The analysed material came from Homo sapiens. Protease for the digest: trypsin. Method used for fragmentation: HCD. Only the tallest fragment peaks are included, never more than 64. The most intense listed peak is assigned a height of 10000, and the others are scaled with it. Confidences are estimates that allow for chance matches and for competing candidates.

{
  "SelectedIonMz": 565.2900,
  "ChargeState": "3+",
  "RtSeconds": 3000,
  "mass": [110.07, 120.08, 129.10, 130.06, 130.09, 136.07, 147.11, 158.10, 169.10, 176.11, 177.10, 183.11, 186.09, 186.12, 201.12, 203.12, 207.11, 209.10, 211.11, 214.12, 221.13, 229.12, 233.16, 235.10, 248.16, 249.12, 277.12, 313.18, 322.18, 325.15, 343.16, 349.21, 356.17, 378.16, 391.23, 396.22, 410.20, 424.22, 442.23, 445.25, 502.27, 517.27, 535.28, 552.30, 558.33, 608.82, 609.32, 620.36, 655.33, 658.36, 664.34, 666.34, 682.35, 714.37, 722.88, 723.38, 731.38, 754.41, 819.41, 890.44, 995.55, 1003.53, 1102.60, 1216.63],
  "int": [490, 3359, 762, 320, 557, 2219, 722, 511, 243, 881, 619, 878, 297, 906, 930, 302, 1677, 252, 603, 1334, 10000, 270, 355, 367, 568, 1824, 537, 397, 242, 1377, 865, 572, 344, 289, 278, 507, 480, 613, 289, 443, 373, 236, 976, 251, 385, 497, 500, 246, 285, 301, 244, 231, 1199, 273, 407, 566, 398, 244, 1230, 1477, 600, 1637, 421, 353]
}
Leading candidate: TFEVNVLAHFWTTK picked at isotope +1, very likely, 90%
Formula: C81H117N19O21
Monoisotopic mass: 1691.8671 Da
Bonds covered: 12 of 13
Stretches of unproven order: T1-F2
Fragment ions:
* 147.11 = y1
* 248.16 = y2
* 349.21 = y3
* 535.28 = y4
* 682.35 = y5
* 819.41 = y6
* 410.20 = y6++
* 890.44 = y7
* 1003.53 = y8
* 502.27 = y8++
* 1102.60 = y9
* 1216.63 = y10
* 608.82 = y10++
* 658.36 = y11++
* 722.88 = y12++
* 249.12 = b2
* 378.16 = b3
* 129.10 = y1-H2O
* 130.09 = y1-NH3
* 517.27 = y4-H2O
* 664.34 = y5-H2O
* 714.37 = y12-NH3++
* 221.13 = a2
* 186.12 = internal VN-CO
* 201.12 = internal EV-CO
* 209.10 = internal AH
* 211.11 = internal EV-H2O
* 214.12 = internal VN
* 229.12 = internal EV
* 277.12 = internal FE
* 313.18 = internal VNV
* 322.18 = internal LAH
* 325.15 = internal EVN-H2O
* 343.16 = internal EVN
* 356.17 = internal AHF
* 442.23 = internal EVNV
* 110.07 = Imm-H
* 120.08 = Imm-F
* 609.32 = y10++ 13C
* 723.38 = y12++ 13C